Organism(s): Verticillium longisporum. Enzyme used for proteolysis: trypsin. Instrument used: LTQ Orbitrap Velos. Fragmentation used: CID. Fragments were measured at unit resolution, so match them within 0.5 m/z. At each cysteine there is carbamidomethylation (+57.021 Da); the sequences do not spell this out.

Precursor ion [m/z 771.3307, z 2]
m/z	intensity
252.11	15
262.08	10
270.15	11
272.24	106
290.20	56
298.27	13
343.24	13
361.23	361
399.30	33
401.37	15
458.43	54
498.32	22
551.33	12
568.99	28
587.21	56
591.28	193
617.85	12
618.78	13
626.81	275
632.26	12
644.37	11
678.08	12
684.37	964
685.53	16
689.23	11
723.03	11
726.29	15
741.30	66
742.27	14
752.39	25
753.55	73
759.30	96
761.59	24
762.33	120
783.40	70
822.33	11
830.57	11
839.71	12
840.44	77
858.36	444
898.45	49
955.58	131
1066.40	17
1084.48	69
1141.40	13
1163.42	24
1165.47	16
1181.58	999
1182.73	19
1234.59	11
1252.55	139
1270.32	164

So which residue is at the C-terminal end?
That is arginine (R).

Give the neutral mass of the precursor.
In daltons, 1540.647, from (m/z − 1.00728) × 2.

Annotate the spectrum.
* 272.24 = y_2
* 684.37 = y_6
* 783.40 = y_7
* 898.45 = y_8
* 955.58 = y_9
* 1181.58 = y_11
* 591.28 = y_11^2
* 626.81 = y_12^2
* 290.20 = b_2
* 361.23 = b_3
* 587.21 = b_5
* 759.30 = b_7
* 858.36 = b_8
* 1163.42 = y_11-H2O
* 741.30 = b_7-H2O
* 840.44 = b_8-H2O
* 1252.55 = y_12 or b_12-H2O
* 762.33 = precursor-H2O^2
* 685.53 = y_6 13C
* 742.27 = b_7-H2O 13C
* 1182.73 = y_11 13C

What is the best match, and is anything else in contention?
CEAPEGDVPEGEPR
P(correct): 99%

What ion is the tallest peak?
The m/z 1181.58 peak is y_11, meaning the last 11 residues (PEGDVPEGEPR), charge 1+.